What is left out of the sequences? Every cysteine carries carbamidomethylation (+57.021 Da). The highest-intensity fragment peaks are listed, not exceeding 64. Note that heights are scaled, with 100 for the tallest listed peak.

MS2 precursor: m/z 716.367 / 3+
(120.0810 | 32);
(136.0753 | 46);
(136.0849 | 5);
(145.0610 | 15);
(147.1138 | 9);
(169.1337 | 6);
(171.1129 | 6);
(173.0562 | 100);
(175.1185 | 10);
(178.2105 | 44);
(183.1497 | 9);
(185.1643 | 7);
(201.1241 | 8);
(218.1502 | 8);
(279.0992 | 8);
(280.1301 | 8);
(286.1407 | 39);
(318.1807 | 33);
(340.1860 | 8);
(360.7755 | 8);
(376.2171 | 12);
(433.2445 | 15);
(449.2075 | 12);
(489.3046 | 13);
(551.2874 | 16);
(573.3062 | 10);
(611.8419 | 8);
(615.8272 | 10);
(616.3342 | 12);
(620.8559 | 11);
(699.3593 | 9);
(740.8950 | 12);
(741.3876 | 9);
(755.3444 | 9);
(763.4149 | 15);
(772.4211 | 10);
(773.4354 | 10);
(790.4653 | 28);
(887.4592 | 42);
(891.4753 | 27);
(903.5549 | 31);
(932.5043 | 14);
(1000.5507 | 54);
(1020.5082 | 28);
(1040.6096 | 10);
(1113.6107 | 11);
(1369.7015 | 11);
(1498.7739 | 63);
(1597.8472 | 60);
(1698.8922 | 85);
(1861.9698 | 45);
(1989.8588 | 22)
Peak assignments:
147.1138  y1
218.1502  y2
376.2171  y4
489.3046  y5
790.4653  y8
903.5549  y9
1040.6096  y10
620.8559  y12^2
1498.7739  y14
1597.8472  y15
1698.8922  y16
1861.9698  y17
173.0562  b1
286.1407  b2
449.2075  b3
201.1241  y2-17
773.4354  y8-17
611.8419  y12-18^2
740.8950  y14-18^2
741.3876  y14-17^2
145.0610  a1
136.0753  Imm-Y
Potential peptides:
1. [+43.0058]-ELYTVEEAEHLTSLISAAK [90%]
Calculated monoisotopic mass: 2146.0794 Da; Explained intensity: 56%; Cleavages seen: 13 of 18; Observed mass: 2146.079 Da; Stretches of unproven order: A8-E9, T12-L14, S16-A17

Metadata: Organisms in this study: Spodoptera frugiperda and Trichoplusia ni. The sample was digested using trypsin. Where isotope peaks gave a fragment's charge, it was converted to its singly charged m/z.